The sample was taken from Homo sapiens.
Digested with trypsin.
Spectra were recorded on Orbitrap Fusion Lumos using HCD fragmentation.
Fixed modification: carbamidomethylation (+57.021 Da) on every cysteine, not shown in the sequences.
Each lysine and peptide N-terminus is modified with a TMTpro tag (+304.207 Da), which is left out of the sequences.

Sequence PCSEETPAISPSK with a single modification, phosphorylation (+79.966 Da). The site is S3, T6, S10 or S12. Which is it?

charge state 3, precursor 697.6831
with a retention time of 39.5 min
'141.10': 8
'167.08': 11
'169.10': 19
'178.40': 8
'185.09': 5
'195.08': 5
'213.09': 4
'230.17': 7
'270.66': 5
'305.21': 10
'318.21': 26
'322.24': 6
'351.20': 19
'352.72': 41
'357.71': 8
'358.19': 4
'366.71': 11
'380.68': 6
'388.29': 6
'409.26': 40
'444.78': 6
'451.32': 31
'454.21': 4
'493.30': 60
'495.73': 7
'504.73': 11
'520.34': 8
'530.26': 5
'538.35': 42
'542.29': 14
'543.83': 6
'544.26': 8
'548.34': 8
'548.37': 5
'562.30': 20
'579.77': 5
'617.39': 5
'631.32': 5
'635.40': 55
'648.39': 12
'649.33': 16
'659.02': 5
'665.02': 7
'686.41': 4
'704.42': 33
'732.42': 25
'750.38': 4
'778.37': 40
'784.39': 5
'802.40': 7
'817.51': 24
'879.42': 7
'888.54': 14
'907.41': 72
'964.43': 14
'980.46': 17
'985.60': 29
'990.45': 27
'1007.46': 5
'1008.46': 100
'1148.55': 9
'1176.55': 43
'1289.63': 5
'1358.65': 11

Position of the modification: S10. Written out: PCSEETPAIS(+79.97)PSK. y3^2 at 318.21, y2 at 538.35 and y3 at 635.40: consistent with S10, not with S12. Ion evidence (y7^2 at 542.29, b6 at 1008.46 and b8 at 1176.55) fits S10, not T6. The evidence from b5 at 907.41, b6 at 1008.46 and b8 at 1176.55 fits S10 and not S3.

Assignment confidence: secure, 99%
Marked peaks: {"y1 +K": 451.32, "y2 +S": 538.35, "y3 +P": 635.40, "y3^2": 318.21, "y4 +S(+79.97)": 802.40, "y7^2 +PAI": 542.29, "b2 +PC": 562.30, "b3 +S": 649.33, "b4 +E": 778.37, "b5 +E": 907.41, "b6 +T": 1008.46, "b8 +PA": 1176.55, "b9 +I": 1289.63, "y2-H2O": 520.34, "y3-H2O": 617.39, "y4-H3PO4": 704.42, "y4-H2O": 784.39, "y4-H3PO4^2": 352.72, "y5-H3PO4": 817.51, "y5-H3PO4^2": 409.26, "y6-H3PO4": 888.54, "y6-H3PO4^2": 444.78, "y7-H3PO4": 985.60, "y7-H3PO4^2": 493.30, "y8-H3PO4^2": 543.83, "b3-H2O": 631.32, "b6-H2O": 990.45, "b10-H3PO4": 1358.65, "a4": 750.38, "a5": 879.42, "a6": 980.46, "a8": 1148.55, "precursor-H3PO4^3": 665.02, "int. PA-CO": 141.10, "int. PS-H2O": 167.08, "int. PA": 169.10, "int. PS": 185.09, "cleaved tag": 305.21}